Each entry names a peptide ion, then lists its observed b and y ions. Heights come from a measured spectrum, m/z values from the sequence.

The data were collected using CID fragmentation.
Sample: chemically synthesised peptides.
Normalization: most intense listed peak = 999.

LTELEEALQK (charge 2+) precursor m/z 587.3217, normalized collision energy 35
215.139 999 b2
275.171 239 y2
344.182 21 b3
359.193 135 y6(2+)
388.255 468 y3
457.266 395 b4
459.293 208 y4
530.780 125 y9(2+)
786.388 208 b7
899.472 208 b8
1027.531 530 b9
1060.552 312 y9

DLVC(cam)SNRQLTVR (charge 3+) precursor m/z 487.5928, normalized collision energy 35
175.119 10 y1
229.118 260 b2
328.187 120 b3
375.235 90 y3
386.743 30 y6(2+)
423.200 50 b7(2+)
443.764 50 y7(2+)
543.772 80 b9(2+)
567.296 999 y9(2+)
616.378 889 y5

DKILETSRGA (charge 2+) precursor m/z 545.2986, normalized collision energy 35
244.129 150 b2
303.178 20 y3
357.213 290 b3
390.210 60 y4
470.297 160 b4
472.264 130 b8(2+)
487.785 260 y9(2+)
491.257 270 y5
500.775 40 b9(2+)
599.340 100 b5
620.300 410 y6
700.388 40 b6
733.384 999 y7
846.468 559 y8

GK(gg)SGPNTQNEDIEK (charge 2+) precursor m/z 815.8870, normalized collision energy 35
276.155 70 y2
300.167 230 b2
387.199 210 b3
389.239 150 y3
444.220 80 b4
504.266 200 y4
541.273 20 b5
594.281 40 y10(2+)
621.771 10 b11(2+)
622.791 30 y11(2+)
633.309 110 y5
655.316 120 b6
666.307 80 y12(2+)
678.313 10 b12(2+)
742.834 40 b13(2+)
747.352 340 y6
756.363 100 b7
787.376 140 y13(2+)
875.411 140 y7
884.422 140 b8
976.458 270 y8
998.465 60 b9
1090.501 40 y9
1127.508 120 b10
1187.554 380 y10
1242.535 160 b11
1244.575 719 y11
1331.607 999 y12
1355.619 180 b12
1484.661 140 b13

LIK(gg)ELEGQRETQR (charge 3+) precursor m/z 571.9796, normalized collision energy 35
227.175 30 b2
437.728 80 y7(2+)
469.313 60 b3
502.249 50 y8(2+)
558.791 70 y9(2+)
623.313 340 y10(2+)
744.382 999 y11(2+)
800.924 60 y12(2+)
840.483 10 b6

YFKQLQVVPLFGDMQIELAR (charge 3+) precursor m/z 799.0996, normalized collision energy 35
246.156 21 y2
284.150 21 b4(2+)
301.187 21 y5(2+)
311.139 31 b2
359.240 83 y3
365.216 21 y6(2+)
404.721 10 b6(2+)
430.737 21 y7(2+)
439.234 42 b3
454.255 83 b7(2+)
488.283 177 y4
503.790 177 b8(2+)
552.316 73 b9(2+)
567.293 83 b4
590.295 104 y10(2+)
601.367 167 y5
608.858 94 b10(2+)
646.837 31 y11(2+)
680.377 104 b5
682.392 281 b11(2+)
695.363 999 y12(2+)
710.903 31 b12(2+)
729.425 125 y6
744.898 291 y13(2+)
768.417 104 b13(2+)
808.435 104 b6
833.937 62 b14(2+)
858.461 42 y15(2+)
860.466 114 y7
897.966 125 b15(2+)
907.504 333 b7
915.003 62 y16(2+)
954.508 208 b16(2+)
975.493 146 y8
979.032 52 y17(2+)
1006.572 718 b8
1032.514 427 y9
1043.080 52 y18(2+)
1075.571 208 b18(2+)
1103.625 31 b9
1111.090 83 b19(2+)
1116.614 31 y19(2+)
1179.583 156 y10
1216.709 62 b10
1292.667 21 y11
1363.777 21 b11
1389.719 364 y12
1420.799 10 b12

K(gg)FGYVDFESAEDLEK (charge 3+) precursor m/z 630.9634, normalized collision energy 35
224.121 10 b3(2+)
252.637 10 y4(2+)
276.155 120 y2
317.158 20 y5(2+)
352.677 10 y6(2+)
355.187 60 b5(2+)
389.239 200 y3
390.214 130 b2
396.193 180 y7(2+)
412.701 120 b6(2+)
447.235 80 b3
460.714 90 y8(2+)
486.235 300 b7(2+)
504.266 370 y4
534.248 260 y9(2+)
550.756 879 b8(2+)
591.762 90 y10(2+)
594.272 649 b9(2+)
610.298 220 b4
633.309 20 y5
641.296 40 y11(2+)
694.312 270 b11(2+)
704.346 440 y6
709.367 230 b5
722.828 60 y12(2+)
751.825 150 b12(2+)
791.378 999 y7
808.367 180 b13(2+)
824.394 470 b6
872.889 559 b14(2+)
920.421 160 y8
971.462 90 b7
1067.489 30 y9
1100.505 70 b8
1182.516 10 y10

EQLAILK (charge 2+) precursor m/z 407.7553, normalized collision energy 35
147.113 60 y1
258.108 20 b2
260.197 999 y2
373.281 609 y3
444.318 420 y4
557.402 180 y5

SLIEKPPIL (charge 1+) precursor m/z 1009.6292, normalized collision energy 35
314.207 30 b3
342.239 40 y3
439.292 999 y4
443.250 150 b4
567.386 110 y5
571.345 80 b5
668.398 110 b6
696.429 30 y6
765.451 10 b7
809.513 20 y7
878.535 300 b8

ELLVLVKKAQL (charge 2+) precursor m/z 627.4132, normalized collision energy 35
243.134 200 b2
260.160 40 y2
294.197 20 y5(2+)
331.198 30 y3
343.732 30 y6(2+)
356.218 200 b3
398.271 30 b7(2+)
400.274 80 y7(2+)
449.808 180 y8(2+)
455.286 160 b4
459.293 190 y4
462.318 120 b8(2+)
497.837 100 b9(2+)
506.350 410 y9(2+)
561.866 999 b10(2+)
562.892 420 y10(2+)
568.370 160 b5
587.388 320 y5
667.439 70 b6
686.456 320 y6
799.540 529 y7
898.608 220 y8
923.629 130 b8
994.666 120 b9
1011.693 70 y9
1122.724 30 b10
1124.776 10 y10

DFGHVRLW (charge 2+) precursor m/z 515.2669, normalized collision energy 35
205.097 70 y1
263.103 70 b2
318.181 60 y2
320.124 140 b3
355.708 539 y5(2+)
356.680 170 b6(2+)
384.219 729 y6(2+)
413.222 190 b7(2+)
457.183 170 b4
457.753 999 y7(2+)
474.282 340 y3
556.251 120 b5
573.351 559 y4
710.410 120 y5
712.353 100 b6
767.431 270 y6
825.437 110 b7

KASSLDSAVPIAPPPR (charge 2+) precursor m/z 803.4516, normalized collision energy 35
272.172 30 y2
369.224 20 y3
459.282 20 y9(2+)
466.277 350 y4
487.287 50 b5
537.314 90 y5
560.311 20 y11(2+)
602.314 170 b6
619.343 20 b13(2+)
650.398 30 y6
660.370 20 y13(2+)
667.869 20 b14(2+)
689.346 50 b7
703.886 20 y14(2+)
716.396 30 b15(2+)
739.404 80 y15(2+)
747.451 999 y7
760.384 130 b8
846.520 170 y8
859.452 539 b9
917.557 90 y9
1004.589 290 y10
1069.589 50 b11
1119.616 200 y11
1140.626 300 b12
1232.700 40 y12
1237.679 20 b13
1319.732 30 y13
1406.764 50 y14
1477.801 40 y15

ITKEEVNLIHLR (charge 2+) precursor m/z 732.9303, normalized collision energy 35
288.203 117 y2
343.234 33 b3
425.262 549 y3
472.277 183 b4
497.296 17 y8(2+)
538.346 366 y4
561.817 33 y9(2+)
589.332 17 b10(2+)
601.319 283 b5
625.864 999 y10(2+)
645.874 50 b11(2+)
651.430 200 y5
676.388 599 y11(2+)
700.388 333 b6
765.473 400 y6
814.430 50 b7
864.541 366 y7
927.515 166 b8
993.584 383 y8
1040.599 266 b9
1122.627 400 y9
1177.658 166 b10
1250.722 67 y10
1290.742 216 b11